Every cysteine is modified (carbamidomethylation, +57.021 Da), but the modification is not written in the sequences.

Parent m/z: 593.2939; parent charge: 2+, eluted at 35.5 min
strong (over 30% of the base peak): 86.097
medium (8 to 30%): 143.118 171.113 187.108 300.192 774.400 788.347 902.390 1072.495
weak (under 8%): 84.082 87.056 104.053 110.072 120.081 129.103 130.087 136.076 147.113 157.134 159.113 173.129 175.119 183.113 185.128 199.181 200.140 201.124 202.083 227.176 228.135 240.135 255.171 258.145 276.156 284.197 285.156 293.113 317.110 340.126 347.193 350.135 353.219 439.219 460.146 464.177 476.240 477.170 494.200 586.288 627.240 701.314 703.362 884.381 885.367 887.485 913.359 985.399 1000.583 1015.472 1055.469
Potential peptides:
1. LGINSDFYEK | very high
Molecular formula: C54H80N12O18; Calculated mass: 1184.5714 Da; Intensity explained: 73%; Bonds covered: 9 of 9; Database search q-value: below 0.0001; Taxon: Photorhabdus laumondii; Precursor neutral mass: 1184.573 Da; Stretches of unproven order: none
What each peak is: 84.082: immonium K-17, 86.097: immonium L/I, 87.056: immonium N, 120.081: immonium F, 129.103: y1-18, 130.087: y1-17, 136.076: immonium Y, 143.118: a2, 147.113: y1, 171.113: b2, 200.140: internal IN-28, 202.083: internal NS, 228.135: internal IN, 258.145: y2-18, 276.156: y2, 284.197: b3, 285.156: internal GIN, 293.113: internal YE, 317.110: internal NSD, 350.135: internal SDF, 439.219: y3, 464.177: internal NSDF, 586.288: y4, 701.314: y5, 788.347: y6, 884.381: y7-18, 885.367: y7-17, 902.390: y7, 1015.472: y8, 1055.469: y9-17, 1072.495: y9
Likely co-fragmented peptide: SVLIAGGIEAEK [z=2] - 187.108: b2, 300.192: b3, 347.193: y3, 476.240: y4, 703.362: y7, 774.400: y8, 887.485: y9

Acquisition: The sample derives from Photorhabdus laumondii. The digestion used trypsin. The mass spectrometer used for acquisition was Q Exactive.